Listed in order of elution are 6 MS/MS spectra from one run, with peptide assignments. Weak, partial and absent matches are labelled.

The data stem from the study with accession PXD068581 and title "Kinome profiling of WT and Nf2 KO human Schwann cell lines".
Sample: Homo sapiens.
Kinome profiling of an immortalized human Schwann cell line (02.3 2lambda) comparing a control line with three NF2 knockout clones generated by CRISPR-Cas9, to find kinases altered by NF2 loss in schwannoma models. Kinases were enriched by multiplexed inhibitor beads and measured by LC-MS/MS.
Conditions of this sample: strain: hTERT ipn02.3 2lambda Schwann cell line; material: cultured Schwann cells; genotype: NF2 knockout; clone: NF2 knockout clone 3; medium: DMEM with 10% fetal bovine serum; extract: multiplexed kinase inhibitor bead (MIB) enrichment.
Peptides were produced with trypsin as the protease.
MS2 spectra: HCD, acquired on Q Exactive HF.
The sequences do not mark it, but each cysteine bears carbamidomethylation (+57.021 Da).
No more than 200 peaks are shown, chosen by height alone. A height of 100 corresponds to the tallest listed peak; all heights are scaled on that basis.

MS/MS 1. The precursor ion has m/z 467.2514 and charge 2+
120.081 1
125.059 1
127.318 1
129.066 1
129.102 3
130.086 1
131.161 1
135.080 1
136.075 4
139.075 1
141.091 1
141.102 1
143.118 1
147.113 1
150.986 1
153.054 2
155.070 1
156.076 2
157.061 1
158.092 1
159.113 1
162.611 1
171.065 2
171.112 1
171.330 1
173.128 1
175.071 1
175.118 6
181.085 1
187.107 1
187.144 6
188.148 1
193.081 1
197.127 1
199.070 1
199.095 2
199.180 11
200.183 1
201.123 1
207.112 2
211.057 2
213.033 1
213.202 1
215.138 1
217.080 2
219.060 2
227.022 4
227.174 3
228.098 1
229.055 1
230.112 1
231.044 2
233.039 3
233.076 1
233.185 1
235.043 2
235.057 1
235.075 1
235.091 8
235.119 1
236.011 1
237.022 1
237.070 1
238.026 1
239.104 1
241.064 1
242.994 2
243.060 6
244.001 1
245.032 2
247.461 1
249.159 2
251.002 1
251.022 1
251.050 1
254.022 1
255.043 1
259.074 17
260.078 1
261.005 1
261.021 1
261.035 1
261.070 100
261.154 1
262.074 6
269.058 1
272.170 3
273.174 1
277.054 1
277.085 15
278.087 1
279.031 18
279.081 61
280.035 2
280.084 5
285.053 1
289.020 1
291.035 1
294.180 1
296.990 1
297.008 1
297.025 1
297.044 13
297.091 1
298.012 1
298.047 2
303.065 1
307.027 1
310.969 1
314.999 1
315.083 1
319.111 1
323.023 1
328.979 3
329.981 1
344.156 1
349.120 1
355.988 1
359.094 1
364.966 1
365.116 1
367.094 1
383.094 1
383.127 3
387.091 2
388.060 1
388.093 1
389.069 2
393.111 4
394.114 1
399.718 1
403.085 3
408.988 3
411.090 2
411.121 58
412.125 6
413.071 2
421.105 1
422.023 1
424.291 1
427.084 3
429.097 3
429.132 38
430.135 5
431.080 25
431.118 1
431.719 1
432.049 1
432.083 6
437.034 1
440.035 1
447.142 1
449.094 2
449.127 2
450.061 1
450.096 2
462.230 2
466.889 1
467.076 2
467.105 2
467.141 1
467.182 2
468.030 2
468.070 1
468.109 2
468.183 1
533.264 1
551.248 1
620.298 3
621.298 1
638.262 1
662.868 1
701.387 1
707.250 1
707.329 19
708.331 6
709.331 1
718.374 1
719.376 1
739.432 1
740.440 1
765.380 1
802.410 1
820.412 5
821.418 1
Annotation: 175.118 -> y1 +R, 462.230 -> y4 +TAD, 533.264 -> y5 +A, 620.298 -> y6 +S, 707.329 -> y7 +S, 820.412 -> y8 +L, 227.174 -> b2 +IL, 158.092 -> y1-NH3, 344.156 -> y3-NH3, 199.180 -> a2, 200.183 -> a2 isotope, 621.298 -> y6 isotope, 708.331 -> y7 isotope, 709.331 -> y7 2nd isotope, 821.418 -> y8 isotope
Possible peptides:
- ILSSATADR: 85%
Modified residues: none
Molecular formula: C38H68N12O15
Calculated mass: 932.4927 Da
Source protein: Stalled ribosome sensor GCN1 (GCN1, Q92616)
Protein positions: 2513-2521
Organism: Homo sapiens

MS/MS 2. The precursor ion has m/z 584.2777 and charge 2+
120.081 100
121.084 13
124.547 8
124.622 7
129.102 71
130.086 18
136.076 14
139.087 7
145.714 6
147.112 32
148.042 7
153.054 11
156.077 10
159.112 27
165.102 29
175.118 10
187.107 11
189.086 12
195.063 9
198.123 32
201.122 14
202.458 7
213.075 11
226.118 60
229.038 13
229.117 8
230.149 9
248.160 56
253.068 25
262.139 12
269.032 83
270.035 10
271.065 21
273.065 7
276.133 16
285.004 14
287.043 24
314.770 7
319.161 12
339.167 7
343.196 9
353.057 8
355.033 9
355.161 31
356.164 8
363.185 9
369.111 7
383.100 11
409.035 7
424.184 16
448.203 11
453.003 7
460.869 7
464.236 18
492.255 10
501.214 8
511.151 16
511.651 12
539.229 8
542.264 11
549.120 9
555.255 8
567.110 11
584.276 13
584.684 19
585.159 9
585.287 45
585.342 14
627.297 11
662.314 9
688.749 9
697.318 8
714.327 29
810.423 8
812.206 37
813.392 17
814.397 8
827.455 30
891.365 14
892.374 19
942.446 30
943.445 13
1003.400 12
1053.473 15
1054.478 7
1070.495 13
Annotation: 147.112 -> y1 +K, 248.160 -> y2 +T, 363.185 -> y3 +D, 464.236 -> y4 +T, 627.297 -> y5 +Y, 714.327 -> y6 +S, 813.392 -> y7 +V, 942.446 -> y8 +E, 1070.495 -> y9 +Q, 226.118 -> b2 +PQ, 355.161 -> b3 +E, 129.102 -> y1-H2O, 130.086 -> y1-NH3, 230.149 -> y2-H2O, 1053.473 -> y9-NH3, 198.123 -> a2, 584.276 -> precursor++, 136.076 -> immonium Y, 356.164 -> b3 isotope, 814.397 -> y7 isotope, 943.445 -> y8 isotope, 1054.478 -> y9-NH3 isotope
Possible peptides:
- PQEVSYTDTK: 99%
Modified residues: none
Molecular formula: C50H78N12O20
Calculated mass: 1166.5455 Da
Source protein: Glycogen synthase kinase-3 beta (GSK3B, P49841)
Protein positions: 51-60
Organism: Homo sapiens

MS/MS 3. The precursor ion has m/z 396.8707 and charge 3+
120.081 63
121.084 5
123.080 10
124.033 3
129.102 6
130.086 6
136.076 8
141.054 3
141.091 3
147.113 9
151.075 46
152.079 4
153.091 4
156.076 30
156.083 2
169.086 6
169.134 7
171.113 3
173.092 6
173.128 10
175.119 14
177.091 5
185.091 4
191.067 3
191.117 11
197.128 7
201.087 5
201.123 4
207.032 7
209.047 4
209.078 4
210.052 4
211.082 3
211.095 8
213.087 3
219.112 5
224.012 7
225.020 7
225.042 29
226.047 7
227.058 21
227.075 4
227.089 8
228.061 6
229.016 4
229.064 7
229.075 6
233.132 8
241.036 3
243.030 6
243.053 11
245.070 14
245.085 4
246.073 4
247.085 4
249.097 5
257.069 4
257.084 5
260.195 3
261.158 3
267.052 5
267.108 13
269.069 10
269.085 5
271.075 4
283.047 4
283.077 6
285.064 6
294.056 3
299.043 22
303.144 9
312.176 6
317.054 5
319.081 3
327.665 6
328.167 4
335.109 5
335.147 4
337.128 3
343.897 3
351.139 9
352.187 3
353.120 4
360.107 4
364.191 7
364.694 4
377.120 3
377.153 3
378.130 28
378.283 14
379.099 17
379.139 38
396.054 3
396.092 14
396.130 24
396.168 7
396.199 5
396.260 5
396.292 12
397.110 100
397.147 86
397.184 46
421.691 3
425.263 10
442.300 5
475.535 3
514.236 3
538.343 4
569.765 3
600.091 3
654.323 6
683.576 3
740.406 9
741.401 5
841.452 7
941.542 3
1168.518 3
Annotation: 175.119 -> y1 +R, 312.176 -> y2 +H, 425.263 -> y3 +L, 538.343 -> y4 +I, 740.406 -> y6 +SD, 841.452 -> y7 +T, 219.112 -> b2 +FA, 191.117 -> a2, 120.081 -> immonium F, 121.084 -> immonium F isotope
Possible peptides:
- FAETSDILHR: 90%
Modified residues: none
Molecular formula: C52H81N15O17
Calculated mass: 1187.5935 Da
Source protein: Serine/threonine-protein kinase TBK1 (TBK1, Q9UHD2)
Protein positions: 299-308
Organism: Homo sapiens

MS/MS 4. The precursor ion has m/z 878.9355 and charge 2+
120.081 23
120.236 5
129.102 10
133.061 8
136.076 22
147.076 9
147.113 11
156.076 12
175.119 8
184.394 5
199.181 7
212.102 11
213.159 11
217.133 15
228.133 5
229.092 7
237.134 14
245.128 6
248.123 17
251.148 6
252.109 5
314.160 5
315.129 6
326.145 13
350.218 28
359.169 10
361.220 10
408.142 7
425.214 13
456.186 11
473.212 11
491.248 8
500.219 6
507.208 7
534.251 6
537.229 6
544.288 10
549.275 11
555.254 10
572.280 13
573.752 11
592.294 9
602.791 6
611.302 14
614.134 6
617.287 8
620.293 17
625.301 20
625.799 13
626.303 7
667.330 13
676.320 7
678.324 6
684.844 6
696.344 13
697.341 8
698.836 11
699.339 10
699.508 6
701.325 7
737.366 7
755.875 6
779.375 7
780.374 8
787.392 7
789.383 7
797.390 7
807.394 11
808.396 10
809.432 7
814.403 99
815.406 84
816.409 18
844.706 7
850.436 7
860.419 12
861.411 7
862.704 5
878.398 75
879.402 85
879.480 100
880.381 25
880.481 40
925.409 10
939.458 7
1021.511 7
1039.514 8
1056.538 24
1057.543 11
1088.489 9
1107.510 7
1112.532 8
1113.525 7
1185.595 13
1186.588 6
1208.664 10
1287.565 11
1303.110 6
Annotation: 147.076 -> y1 +Q, 248.123 -> y2 +T, 860.419 -> y7, 1056.538 -> y9 +PV, 1185.595 -> y10 +E, 245.128 -> b2 +FP, 359.169 -> b3 +N, 473.212 -> b4 +N, 572.280 -> b5 +V, 701.325 -> b6 +E, 1112.532 -> b10, 625.301 -> b11++ +H, 698.836 -> b12++ +F, 491.248 -> y4-NH3, 1039.514 -> y9-NH3, 456.186 -> b4-NH3, 555.254 -> b5-NH3, 780.374 -> b7-H2O, 797.390 -> b14-NH3++, 217.133 -> a2, 544.288 -> a5, 326.145 -> internal PNN, 425.214 -> internal PNNV, 500.219 -> internal TNHF, 549.275 -> internal PVTNH, 696.344 -> internal PVTNHF, 120.081 -> immonium F, 625.799 -> b11++ isotope, 626.303 -> b11++ 2nd isotope, 697.341 -> internal PVTNHF isotope, 699.339 -> b12++ isotope, 1057.543 -> y9 isotope, 1186.588 -> y10 isotope
Possible peptides:
- FPNNVEPVTNHFITQ: 99%
Modified residues: none
Molecular formula: C80H117N21O24
Calculated mass: 1755.8580 Da
Source protein: Importin-7 (IPO7, O95373)
Protein positions: 806-820
Organism: Homo sapiens

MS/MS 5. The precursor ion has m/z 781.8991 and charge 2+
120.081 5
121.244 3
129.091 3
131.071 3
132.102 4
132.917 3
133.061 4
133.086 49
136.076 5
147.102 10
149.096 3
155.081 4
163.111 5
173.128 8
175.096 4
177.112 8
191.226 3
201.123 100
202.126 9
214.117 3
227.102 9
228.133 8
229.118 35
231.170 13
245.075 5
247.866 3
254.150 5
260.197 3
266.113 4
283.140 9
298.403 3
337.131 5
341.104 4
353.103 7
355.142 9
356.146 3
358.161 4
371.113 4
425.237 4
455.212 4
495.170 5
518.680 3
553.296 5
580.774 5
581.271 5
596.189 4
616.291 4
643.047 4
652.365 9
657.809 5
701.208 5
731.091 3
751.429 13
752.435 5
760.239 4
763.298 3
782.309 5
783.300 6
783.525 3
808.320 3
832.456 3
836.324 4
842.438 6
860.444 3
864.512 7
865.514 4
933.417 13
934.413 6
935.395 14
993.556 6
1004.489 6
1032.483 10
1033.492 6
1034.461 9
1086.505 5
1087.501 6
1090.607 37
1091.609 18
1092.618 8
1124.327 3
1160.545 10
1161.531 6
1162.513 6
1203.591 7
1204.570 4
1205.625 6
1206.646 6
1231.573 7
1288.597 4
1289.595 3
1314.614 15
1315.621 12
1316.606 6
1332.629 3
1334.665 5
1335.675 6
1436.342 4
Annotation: none made
Possible peptides: unidentified

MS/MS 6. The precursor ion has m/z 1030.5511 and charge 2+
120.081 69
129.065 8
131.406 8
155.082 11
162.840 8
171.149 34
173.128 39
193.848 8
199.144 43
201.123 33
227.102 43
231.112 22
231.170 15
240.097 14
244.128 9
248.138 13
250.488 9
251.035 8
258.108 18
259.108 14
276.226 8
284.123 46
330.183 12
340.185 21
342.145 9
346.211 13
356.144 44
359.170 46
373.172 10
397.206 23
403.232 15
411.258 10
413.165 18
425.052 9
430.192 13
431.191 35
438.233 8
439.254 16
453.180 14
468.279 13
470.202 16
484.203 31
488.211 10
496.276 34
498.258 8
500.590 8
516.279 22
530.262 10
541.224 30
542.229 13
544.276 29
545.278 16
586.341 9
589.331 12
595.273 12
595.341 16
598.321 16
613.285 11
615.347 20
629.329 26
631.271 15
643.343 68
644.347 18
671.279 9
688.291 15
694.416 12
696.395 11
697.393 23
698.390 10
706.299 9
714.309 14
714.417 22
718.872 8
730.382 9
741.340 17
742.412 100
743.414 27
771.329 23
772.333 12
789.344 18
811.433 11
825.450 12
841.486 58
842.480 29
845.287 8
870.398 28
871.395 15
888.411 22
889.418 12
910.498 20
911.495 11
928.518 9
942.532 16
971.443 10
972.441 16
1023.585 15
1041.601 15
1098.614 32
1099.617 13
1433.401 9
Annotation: 231.170 -> y2 +VL, 199.144 -> b2 +VV, 346.211 -> b3 +F, 403.232 -> b4 +G, 629.329 -> b6 +PE, 742.412 -> b7 +L, 841.486 -> b8 +V, 928.518 -> b9 +S, 1041.601 -> b10 +L, 1098.614 -> b11 +G, 589.331 -> y5-H2O, 910.498 -> b9-H2O, 1023.585 -> b10-H2O, 171.149 -> a2, 714.417 -> a7, 284.123 -> internal GPE, 340.185 -> internal PEL, 356.144 -> internal PEE, 397.206 -> internal GPEL, 413.165 -> internal GPEE, 431.191 -> internal FGPE, 439.254 -> internal PELV, 484.203 -> internal PEEQ, 631.271 -> internal PEEQF, 120.081 -> immonium F, 743.414 -> b7 isotope, 911.495 -> b9-H2O isotope, 1099.617 -> b11 isotope
Possible peptides:
- VVFGPELVSLGPEEQFTVL: 99%
Modified residues: none
Molecular formula: C97H150N20O29
Calculated mass: 2059.0878 Da
Source protein: Major vault protein (MVP, Q14764)
Protein positions: 480-498
Organism: Homo sapiens